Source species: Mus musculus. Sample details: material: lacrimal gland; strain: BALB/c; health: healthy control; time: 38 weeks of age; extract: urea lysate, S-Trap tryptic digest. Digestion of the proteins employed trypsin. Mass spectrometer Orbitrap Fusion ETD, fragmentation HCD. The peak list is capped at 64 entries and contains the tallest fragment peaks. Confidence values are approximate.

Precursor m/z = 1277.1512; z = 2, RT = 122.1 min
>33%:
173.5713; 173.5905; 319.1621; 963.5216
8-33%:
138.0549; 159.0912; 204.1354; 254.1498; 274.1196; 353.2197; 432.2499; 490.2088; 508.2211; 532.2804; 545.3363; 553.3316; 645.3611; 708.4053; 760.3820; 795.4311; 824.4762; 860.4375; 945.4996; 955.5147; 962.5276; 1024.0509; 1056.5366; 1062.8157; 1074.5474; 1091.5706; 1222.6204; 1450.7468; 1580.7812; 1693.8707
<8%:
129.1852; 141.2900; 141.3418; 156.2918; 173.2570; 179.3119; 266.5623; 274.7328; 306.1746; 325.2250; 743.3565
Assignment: FSWSPVGVLMNIMQPASYLLN[Deamidated]GK
Estimated confidence: 0.90
Formula: C118H181N27O32S2
Calculated mass: 2552.2807 Da
Precursor mass error: +2.8 ppm
Intensity explained: 58%
Bond coverage: 12 of 22
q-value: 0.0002
Taxon: Mus musculus
Peaks accounted for: 159.09: imm. W; 204.14: y2; 254.15: PVG internal; 274.12: SW internal; 319.16: y3; 353.22: PVGV internal; 432.25: y4; 490.21: b4-H2O; 508.22: b4; 532.28: PASYL internal; 545.34: y5; 645.36: PASYLL internal; 708.41: y6; 743.36: b7-H2O; 795.43: y7; 860.44: b8; 945.50: y9-H2O; 955.51: b9-H2O; 963.52: y9; 1074.55: y10-NH3; 1091.57: y10; 1222.62: y11; 1580.78: y14; 1693.87: y15